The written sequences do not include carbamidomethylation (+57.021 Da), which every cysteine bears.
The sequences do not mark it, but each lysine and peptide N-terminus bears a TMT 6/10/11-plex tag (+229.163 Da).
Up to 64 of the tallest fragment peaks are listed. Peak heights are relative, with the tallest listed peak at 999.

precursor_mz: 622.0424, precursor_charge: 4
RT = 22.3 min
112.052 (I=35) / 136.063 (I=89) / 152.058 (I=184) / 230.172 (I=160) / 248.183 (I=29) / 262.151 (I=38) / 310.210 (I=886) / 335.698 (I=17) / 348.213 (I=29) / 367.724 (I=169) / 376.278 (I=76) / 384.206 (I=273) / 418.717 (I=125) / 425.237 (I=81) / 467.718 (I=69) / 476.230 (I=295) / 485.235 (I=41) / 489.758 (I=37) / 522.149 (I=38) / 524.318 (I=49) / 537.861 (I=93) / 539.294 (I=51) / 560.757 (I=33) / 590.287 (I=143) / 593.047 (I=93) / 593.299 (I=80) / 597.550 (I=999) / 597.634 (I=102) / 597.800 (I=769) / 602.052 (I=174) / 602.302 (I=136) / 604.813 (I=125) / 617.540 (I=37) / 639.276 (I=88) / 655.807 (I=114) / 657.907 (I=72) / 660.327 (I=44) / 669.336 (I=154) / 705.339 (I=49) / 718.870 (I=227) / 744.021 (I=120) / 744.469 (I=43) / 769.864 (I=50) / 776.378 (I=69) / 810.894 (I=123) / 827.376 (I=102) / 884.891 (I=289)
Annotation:
y1 +K: 376.278
y3²⁺ +SR: 310.210
y4²⁺ +D: 367.724
y5²⁺ +D: 425.237
y6²⁺ +E: 489.758
y7²⁺ +V: 539.294
y8²⁺ +M: 604.813
y9²⁺ +E: 669.336
y10²⁺ +V: 718.870
y11²⁺ +D: 776.378
b4²⁺: 384.206
b8²⁺: 639.276
y9-H2O²⁺: 660.327
y12-H3PO4²⁺: 810.894
b5-H3PO4²⁺: 418.717
b6-H3PO4²⁺: 476.230
b8-H3PO4²⁺: 590.287
b9-H3PO4²⁺: 655.807
b10-H3PO4²⁺: 705.339
b11-H3PO4²⁺: 769.864
b12-H3PO4²⁺: 827.376
b13-H3PO4²⁺: 884.891
parent-H3PO4⁴⁺: 597.550
parent-H2O⁴⁺: 617.540
intact tag: 230.172
parent-H3PO4⁴⁺+i: 597.800
ID: HREDS[Phospho]DVEMVEDDSRK (confidence 99%)
Mods: phosphorylation on S5; Molecular formula: C92[13C]8H164N27[15N]2O40PS; Monoisotopic mass: 2484.1358 Da; Mass error: +1.9 ppm; Intensity explained: 78%; Backbone bonds with an ion: 11 of 15; From protein: DNA mismatch repair protein Mlh1 (MLH1, P40692); Organism: Homo sapiens

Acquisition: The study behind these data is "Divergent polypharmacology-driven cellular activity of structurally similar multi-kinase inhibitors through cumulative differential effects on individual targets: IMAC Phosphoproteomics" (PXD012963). The sample comes from Homo sapiens. Sample conditions: strain: NCI-H1155; material: cells; health: lung cancer cell line; dose: 1 µM; time: 3 h; extract: IMAC phosphopeptide enrichment; tmt channels: DMSO vehicle, foretinib, cabozantinib (duplicates each). Proteins were subjected to digestion with trypsin. Mass spectrometer used: Q Exactive.